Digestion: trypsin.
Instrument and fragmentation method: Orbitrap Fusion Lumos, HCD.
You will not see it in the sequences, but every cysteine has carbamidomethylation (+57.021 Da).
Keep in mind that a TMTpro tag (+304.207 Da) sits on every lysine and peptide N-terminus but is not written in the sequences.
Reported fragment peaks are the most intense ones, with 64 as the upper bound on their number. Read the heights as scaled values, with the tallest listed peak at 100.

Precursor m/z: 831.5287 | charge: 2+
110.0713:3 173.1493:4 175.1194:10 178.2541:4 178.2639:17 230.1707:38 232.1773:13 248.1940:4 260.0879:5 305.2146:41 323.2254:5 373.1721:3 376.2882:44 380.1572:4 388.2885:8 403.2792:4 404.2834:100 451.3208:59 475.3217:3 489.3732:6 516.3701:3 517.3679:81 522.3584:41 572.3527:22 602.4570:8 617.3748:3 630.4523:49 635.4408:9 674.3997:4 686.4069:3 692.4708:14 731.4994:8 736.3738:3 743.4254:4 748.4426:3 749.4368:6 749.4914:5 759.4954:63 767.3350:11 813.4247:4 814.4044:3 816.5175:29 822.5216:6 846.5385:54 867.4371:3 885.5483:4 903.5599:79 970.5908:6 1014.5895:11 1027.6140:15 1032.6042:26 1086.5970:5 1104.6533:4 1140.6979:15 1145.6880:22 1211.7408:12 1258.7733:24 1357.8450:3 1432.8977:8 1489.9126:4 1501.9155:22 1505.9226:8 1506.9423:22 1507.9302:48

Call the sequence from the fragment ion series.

The neutral mass is 1661.043 Da for the 2+ precursor at m/z 831.5287.

y-ion ladder, read starting at the C-terminus, from H2O plus a proton (19.018):
y1 451.3208: +432.3030 = K(+304.21)
y2 522.3584: +71.0376 = A
y3 635.4408: +113.0824 = L/I
y4 692.4708: +57.0300 = G
y5 749.4914: +57.0206 = G
y6 846.5385: +97.0471 = P
y7 903.5599: +57.0214 = G
y8 1032.6042: +129.0443 = E
y9 1145.6880: +113.0838 = L/I
y10 1258.7733: +113.0853 = L/I
From the final y ion to the full peptide (MH+): 403.28 = V with the terminal +304.21

b series, reading in from the N-terminus, initial value a proton (1.007):
b1 404.2834: +403.2761 = V with the terminal +304.21
b2 517.3679: +113.0845 = L/I
b3 630.4523: +113.0844 = L/I
b4 759.4954: +129.0431 = E
b5 816.5175: +57.0221 = G
b7 970.5908: +154.0733 = maybe G + P; order not shown
b8 1027.6140: +57.0232 = G
b9 1140.6979: +113.0839 = L/I
b10 1211.7408: +71.0429 = A
From the final b ion to the whole peptide (MH+ minus water): 432.30 = K(+304.21)

The peptide comes out as VLLEGPGGLAK, calculated mass 1661.037 Da. Note that the steps do not separate L from I.

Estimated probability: 99%
Marked peaks: 404.2834 b1, 517.3679 b2, 903.5599 y7, 759.4954 b4, 451.3208 y1, 846.5385 y6, 630.4523 b3, 376.2882 a1, 522.3584 y2, 305.2146 whole tag, 816.5175 b5, 1032.6042 y8, 1258.7733 y10, 1145.6880 y9, 1140.6979 b9, 1027.6140 b8, 692.4708 y4, 1211.7408 b10, 1014.5895 y8-H2O, 635.4408 y3, 731.4994 a4, 602.4570 a3, 970.5908 b7, 489.3732 a2, 822.5216 parent-H2O 2+, 749.4914 y5